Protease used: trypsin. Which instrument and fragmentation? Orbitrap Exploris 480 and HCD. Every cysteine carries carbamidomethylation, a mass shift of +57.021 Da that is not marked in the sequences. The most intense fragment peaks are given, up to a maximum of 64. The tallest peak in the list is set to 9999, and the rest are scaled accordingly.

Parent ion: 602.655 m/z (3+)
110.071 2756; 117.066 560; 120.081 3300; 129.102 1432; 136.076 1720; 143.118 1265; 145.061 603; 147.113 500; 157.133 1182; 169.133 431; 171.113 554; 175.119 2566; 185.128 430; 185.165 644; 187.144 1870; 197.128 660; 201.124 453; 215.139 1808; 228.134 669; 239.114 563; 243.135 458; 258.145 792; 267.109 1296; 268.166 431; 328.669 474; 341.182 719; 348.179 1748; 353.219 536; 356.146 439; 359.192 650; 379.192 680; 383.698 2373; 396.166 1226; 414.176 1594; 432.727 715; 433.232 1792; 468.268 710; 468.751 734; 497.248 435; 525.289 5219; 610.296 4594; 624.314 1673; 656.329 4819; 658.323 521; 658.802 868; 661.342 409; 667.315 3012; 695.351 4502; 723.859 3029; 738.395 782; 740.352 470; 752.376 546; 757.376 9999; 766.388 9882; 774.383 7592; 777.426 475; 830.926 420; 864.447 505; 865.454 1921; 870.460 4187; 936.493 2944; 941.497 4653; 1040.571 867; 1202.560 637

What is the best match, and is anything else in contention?
1. HEFPLAAVAITMGGHVR (confident)

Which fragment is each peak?
H immonium (110.071), F immonium (120.081), internal AV-CO (143.118), internal LA-CO (157.133), internal AV (171.113), y1+ (175.119), internal LA (185.128), internal IT-CO (187.144), internal IT-H2O (197.128), internal IT (215.139), a2+ (239.114), b2+ (267.109), y6++ (328.669), b6++ (348.179), internal PLAA (353.219), y7++ (379.192), b7++ (383.698), b3-H2O+ (396.166), b3+ (414.176), b8++ (433.232), y4+ (468.268), b9++ (468.751), y5+ (525.289), b5+ (624.314), y6+ (656.329), b6+ (695.351), a7+ (738.395), y7-NH3+ (740.352), y7+ (757.376), b7+ (766.388), b8+ (865.454), y8+ (870.460), b9+ (936.493), y9+ (941.497), y10+ (1040.571)

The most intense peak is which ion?
m/z 757.376: y7+, the last 7 residues (TMGGHVR), charge 1+.